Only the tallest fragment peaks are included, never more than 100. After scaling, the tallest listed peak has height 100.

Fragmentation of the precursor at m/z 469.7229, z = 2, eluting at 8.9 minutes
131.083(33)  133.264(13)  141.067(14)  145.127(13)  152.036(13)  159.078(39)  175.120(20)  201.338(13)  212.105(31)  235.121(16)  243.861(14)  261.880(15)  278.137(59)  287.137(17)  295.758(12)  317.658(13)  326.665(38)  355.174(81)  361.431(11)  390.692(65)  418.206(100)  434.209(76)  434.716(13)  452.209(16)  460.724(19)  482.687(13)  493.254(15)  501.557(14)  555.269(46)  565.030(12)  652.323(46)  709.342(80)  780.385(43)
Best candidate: ASAGPHGGER, 0.90
Chemical formula: C37H59N15O14
Precursor mass error: -5.7 ppm
Cleavages seen: 7 of 9
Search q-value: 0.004
Taxon: Trichoplusia ni
Termini: one end was not made by the enzyme
Order not fixed by the main ion series: G7-E9
Peak annotations: 175.12 is y1; 418.21 is y4; 555.27 is y5; 278.14 is y5 2+; 652.32 is y6; 326.67 is y6 2+; 709.34 is y7; 355.17 is y7 2+; 780.39 is y8; 390.69 is y8 2+; 434.21 is y9 2+; 159.08 is b2; 287.14 is b4; 317.66 is y6-H2O 2+; 141.07 is b2-H2O; 212.11 is b3-H2O; 131.08 is a2; 460.72 is precursor-H2O 2+; 235.12 is internal PH

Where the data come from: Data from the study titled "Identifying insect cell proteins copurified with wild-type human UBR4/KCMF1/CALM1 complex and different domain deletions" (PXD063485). Sample organism: Trichoplusia ni. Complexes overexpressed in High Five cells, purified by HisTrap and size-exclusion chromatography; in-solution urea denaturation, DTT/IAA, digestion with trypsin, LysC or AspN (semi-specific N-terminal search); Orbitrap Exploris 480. The sample: strain: High Five cells; material: purified recombinant human UBR4/KCMF1/CALM1 complex with copurified insect proteins; extract: HisTrap affinity and size-exclusion purification. Protease for the digest: trypsin. Note that the data were acquired on Orbitrap Exploris 480 with HCD fragmentation.